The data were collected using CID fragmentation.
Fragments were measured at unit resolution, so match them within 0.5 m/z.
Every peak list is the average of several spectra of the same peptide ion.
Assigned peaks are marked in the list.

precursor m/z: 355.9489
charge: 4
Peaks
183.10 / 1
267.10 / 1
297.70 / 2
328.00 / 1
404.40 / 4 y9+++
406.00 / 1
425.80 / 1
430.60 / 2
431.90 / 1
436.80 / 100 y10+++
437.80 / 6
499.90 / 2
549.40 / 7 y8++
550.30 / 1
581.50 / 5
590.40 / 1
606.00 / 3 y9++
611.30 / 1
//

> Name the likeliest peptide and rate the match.
LPLVHLHWYDK
Match confidence: 99%

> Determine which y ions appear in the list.
y8, y9 and y10.

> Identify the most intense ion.
m/z 436.80 = y10+++; the last 10 residues (PLVHLHWYDK), charge 3+.

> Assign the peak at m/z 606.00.
At m/z 606.00: y9++, corresponding to the last 9 residues (LVHLHWYDK), charge 2+.

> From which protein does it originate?
N5-carboxyaminoimidazole ribonucleotide synthase (purK, P09029), residues 297 to 307.